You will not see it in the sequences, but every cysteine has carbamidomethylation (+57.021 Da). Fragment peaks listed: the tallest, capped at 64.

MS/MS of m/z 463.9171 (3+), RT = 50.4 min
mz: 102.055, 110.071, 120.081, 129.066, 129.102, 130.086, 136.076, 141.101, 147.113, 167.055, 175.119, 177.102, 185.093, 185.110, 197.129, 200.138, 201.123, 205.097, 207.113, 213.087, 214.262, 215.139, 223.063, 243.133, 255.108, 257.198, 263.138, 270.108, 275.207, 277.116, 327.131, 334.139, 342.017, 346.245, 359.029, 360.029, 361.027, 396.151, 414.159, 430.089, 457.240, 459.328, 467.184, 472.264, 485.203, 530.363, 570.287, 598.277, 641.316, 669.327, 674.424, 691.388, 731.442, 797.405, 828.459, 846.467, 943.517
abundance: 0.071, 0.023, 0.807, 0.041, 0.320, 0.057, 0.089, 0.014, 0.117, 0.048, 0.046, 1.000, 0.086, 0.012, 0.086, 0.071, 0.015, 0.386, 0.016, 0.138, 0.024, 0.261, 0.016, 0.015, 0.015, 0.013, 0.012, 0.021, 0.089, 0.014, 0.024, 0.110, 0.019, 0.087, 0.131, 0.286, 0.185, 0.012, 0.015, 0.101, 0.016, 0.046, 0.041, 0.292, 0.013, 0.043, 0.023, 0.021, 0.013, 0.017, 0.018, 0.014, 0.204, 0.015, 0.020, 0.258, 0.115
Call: GFEIPDGGSALAKK (confidence 99%)
Error: -0.4 ppm | From protein: C1q domain-containing protein (DPMN_163973, A0A9D4EUZ5) | Species: Dreissena polymorpha | Neutral mass: 1388.729 Da
Peak identities:
102.055,Imm-E
120.081,Imm-F
129.102,y1-H2O
130.086,y1-NH3
147.113,y1
177.102,a2
185.093,int. PD-CO
200.138,int. AK
205.097,b2
213.087,int. PD
215.139,int. EI-CO
243.133,int. EI
257.198,y2-H2O
270.108,int. PDG
275.207,y2
277.116,int. FE
327.131,int. PDGG
334.139,b3
346.245,y3
414.159,int. PDGGS
459.328,y4
472.264,y10^2
530.363,y5
674.424,y7
731.442,y8
828.459,y9-H2O
846.467,y9
943.517,y10

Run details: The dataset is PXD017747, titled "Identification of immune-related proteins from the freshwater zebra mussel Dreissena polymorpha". The analysed material came from Dreissena polymorpha. Proteins were digested with trypsin. Measurements were performed with Q Exactive HF as the instrument.